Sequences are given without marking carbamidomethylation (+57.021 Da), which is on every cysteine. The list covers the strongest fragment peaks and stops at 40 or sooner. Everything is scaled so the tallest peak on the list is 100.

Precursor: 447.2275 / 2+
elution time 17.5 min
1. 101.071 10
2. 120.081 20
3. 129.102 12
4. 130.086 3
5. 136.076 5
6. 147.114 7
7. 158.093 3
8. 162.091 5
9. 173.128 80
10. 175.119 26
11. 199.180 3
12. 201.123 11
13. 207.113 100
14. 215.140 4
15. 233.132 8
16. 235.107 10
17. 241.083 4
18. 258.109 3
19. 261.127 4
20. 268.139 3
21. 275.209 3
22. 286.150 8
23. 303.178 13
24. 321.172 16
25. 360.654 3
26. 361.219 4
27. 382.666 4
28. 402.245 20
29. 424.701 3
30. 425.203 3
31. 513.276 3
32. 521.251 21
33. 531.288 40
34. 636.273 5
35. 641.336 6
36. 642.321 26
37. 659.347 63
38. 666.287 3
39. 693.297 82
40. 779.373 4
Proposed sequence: SFQEVQR, probability 99%
Mods: none
Molecular formula: C38H60N12O13
Calculated mass: 892.4403 Da
Mass error: +0.2 ppm
Explained intensity: 57%
Backbone bonds with an ion: 5 of 6
Peak assignments:
1. 101.071 10 immonium Q
2. 120.081 20 immonium F
3. 129.102 12 n/a
4. 130.086 3 n/a
5. 136.076 5 n/a
6. 147.114 7 n/a
7. 158.093 3 y_1-17
8. 162.091 5 n/a
9. 173.128 80 n/a
10. 175.119 26 y_1
11. 199.180 3 n/a
12. 201.123 11 n/a
13. 207.113 100 a_2
14. 215.140 4 n/a
15. 233.132 8 n/a
16. 235.107 10 b_2
17. 241.083 4 n/a
18. 258.109 3 internal QE
19. 261.127 4 n/a
20. 268.139 3 n/a
21. 275.209 3 n/a
22. 286.150 8 y_2-17
23. 303.178 13 y_2
24. 321.172 16 y_5-18^2+
25. 360.654 3 n/a
26. 361.219 4 n/a
27. 382.666 4 n/a
28. 402.245 20 y_3
29. 424.701 3 n/a
30. 425.203 3 n/a
31. 513.276 3 y_4-18
32. 521.251 21 n/a
33. 531.288 40 y_4
34. 636.273 5 n/a
35. 641.336 6 y_5-18
36. 642.321 26 y_5-17
37. 659.347 63 y_5
38. 666.287 3 n/a
39. 693.297 82 n/a
40. 779.373 4 n/a

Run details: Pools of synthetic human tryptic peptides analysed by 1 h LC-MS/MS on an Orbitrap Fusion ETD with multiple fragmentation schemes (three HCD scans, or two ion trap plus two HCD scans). Sample conditions: run type: standard. Method used for fragmentation: HCD. The peptides are synthetic standards.